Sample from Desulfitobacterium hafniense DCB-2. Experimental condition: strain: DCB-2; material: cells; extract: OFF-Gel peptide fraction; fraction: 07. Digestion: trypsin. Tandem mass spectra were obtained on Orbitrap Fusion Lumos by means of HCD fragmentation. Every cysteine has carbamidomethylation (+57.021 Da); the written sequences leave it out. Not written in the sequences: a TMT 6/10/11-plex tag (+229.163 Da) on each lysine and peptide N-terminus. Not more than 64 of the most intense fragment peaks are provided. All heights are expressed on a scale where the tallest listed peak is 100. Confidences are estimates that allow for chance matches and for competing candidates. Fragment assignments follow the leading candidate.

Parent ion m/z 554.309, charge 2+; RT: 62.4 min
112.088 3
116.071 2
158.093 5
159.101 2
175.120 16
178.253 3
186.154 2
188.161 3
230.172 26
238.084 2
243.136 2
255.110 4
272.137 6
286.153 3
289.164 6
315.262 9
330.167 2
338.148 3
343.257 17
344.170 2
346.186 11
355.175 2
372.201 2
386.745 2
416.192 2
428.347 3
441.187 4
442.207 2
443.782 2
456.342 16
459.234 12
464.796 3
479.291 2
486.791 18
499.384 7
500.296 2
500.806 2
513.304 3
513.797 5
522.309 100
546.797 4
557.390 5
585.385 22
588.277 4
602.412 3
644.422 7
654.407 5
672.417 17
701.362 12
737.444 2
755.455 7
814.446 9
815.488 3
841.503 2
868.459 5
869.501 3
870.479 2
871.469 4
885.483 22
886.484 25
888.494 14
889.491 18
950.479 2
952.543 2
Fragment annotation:
mz,ion
175.120,y1
289.164,y2
343.257,b1
456.342,b2
585.385,b3
672.417,b4
158.093,y1-NH3
272.137,y2-NH3
372.201,y3-CH4SO
459.234,y4-CH4SO
588.277,y5-CH4SO
701.362,y6-CH4SO
654.407,b4-H2O
755.455,b5-CH4SO
869.501,b6-CH4SO
315.262,a1
428.347,a2
557.390,a3
644.422,a4
522.309,precursor-CH4SO++
330.167,internal LES
112.088,R-NH3 immonium
230.172,tag ion
Best candidate: LLESM[Oxidation]NR
Confidence in the match: confident
Modifications: oxidation on M5; Molecular formula: C43[13C]4H83N12[15N]O15S; Bond coverage: 6 of 6; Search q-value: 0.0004; Protein match: Flagellar biosynthesis protein FlhF (Dhaf_4133, B8FTQ0); Position in protein: 130-136; Neutral mass: 1106.603 Da; Order not shown by the fragments: none